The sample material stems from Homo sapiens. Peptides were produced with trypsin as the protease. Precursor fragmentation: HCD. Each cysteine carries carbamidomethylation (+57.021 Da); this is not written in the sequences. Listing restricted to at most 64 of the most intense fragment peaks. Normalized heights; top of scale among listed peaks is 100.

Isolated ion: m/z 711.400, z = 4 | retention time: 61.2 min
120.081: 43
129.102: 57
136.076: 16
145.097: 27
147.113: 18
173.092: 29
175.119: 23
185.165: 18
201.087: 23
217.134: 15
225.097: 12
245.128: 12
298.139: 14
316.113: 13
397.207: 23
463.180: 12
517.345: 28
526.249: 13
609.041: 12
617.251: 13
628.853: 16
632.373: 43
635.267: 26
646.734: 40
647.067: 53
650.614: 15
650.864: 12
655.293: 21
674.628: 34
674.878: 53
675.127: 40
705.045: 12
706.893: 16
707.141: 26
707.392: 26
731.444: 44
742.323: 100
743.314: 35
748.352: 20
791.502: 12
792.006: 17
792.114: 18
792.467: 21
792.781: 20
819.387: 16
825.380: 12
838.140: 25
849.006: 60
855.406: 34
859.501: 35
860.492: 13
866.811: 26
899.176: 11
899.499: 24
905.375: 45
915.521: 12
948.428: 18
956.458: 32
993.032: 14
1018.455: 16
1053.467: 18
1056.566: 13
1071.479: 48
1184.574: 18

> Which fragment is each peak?
120.081 [immonium F]; 175.119 [y1]; 217.134 [a2]; 245.128 [b2]; 517.345 [y4]; 609.041 [y15^3+]; 632.373 [y5]; 646.734 [y16^3+]; 647.067 [y16^3+ isotope]; 674.628 [y23^4+]; 674.878 [y23^4+ isotope]; 675.127 [y23^4+ 2nd isotope]; 706.893 [prec-H2O^4+]; 707.141 [prec-NH3^4+]; 707.392 [prec-NH3^4+ isotope]; 731.444 [y6]; 791.502 [y13^2+]; 792.006 [y13^2+ isotope]; 792.114 [y20^3+]; 849.006 [y14^2+]; 859.501 [y7]; 866.811 [y22^3+]; 899.176 [y23^3+]; 905.375 [b8]; 1018.455 [b9]; 1056.566 [b18^2+]

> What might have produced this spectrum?
FPSHFSSDLKDLLRNLLQVDLTKR
Confidence: 0.90